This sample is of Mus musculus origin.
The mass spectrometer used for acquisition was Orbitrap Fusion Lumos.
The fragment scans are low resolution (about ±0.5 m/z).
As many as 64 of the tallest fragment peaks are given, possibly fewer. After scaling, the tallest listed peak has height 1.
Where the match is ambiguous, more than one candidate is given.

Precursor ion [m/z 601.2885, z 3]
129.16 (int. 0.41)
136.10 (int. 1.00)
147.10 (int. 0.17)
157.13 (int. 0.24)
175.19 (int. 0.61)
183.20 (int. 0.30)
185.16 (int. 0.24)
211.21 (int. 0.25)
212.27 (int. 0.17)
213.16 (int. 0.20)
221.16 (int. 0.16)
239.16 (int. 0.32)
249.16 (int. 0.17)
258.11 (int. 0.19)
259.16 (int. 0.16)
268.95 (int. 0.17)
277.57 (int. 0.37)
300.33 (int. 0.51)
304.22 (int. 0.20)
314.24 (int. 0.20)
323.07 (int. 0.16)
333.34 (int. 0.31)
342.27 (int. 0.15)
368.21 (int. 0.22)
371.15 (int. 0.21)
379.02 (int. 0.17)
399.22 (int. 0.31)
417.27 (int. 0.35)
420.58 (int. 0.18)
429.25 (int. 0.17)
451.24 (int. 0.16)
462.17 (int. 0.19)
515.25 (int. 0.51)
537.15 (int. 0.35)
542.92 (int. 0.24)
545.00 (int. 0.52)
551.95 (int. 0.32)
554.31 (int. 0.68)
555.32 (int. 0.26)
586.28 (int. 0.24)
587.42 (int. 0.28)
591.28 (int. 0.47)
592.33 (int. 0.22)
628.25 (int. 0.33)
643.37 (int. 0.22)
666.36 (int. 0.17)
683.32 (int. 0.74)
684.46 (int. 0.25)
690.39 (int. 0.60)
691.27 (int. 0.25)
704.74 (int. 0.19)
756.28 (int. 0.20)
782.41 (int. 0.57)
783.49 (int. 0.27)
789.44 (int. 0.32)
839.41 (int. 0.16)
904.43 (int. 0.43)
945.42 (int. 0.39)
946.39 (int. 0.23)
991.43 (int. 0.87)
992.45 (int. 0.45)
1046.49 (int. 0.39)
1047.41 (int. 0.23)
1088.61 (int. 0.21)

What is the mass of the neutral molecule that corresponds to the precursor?
The value is 1800.844 Da, the product of (m/z − 1.00728) and 3.

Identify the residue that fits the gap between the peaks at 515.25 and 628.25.
For a gap of 113.00, the match is leucine or isoleucine (L/I), with residue mass 113.08.

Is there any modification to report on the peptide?
Yes; oxidation on M4.

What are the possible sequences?
HTEM[+15.9949]IQTYVEHIER - firm

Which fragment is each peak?
m/z 175.19: y1
m/z 304.22: y2
m/z 417.27: y3
m/z 554.31: y4
m/z 683.32: y5
m/z 342.27: y5^2+
m/z 782.41: y6
m/z 945.42: y7
m/z 1046.49: y8
m/z 239.16: b2
m/z 368.21: b3
m/z 515.25: b4
m/z 258.11: b4^2+
m/z 628.25: b5
m/z 756.28: b6
m/z 429.25: b7^2+
m/z 157.13: y1-18
m/z 666.36: y5-17
m/z 221.16: b2-18
m/z 839.41: b7-18
m/z 211.21: a2
m/z 136.10: imm Y
m/z 555.32: y4 isotope
m/z 684.46: y5 isotope
m/z 783.49: y6 isotope
m/z 946.39: y7 isotope
m/z 1047.41: y8 isotope

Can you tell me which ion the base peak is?
The m/z 136.10 peak is imm Y, meaning the immonium ion of tyrosine.

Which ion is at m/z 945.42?
For m/z 945.42, the assignment is y7: the last 7 residues (YVEHIER), charge 1+.

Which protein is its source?
C-Jun-amino-terminal kinase-interacting protein 3 (Mapk8ip3, Q9ESN9), residues 168 to 181.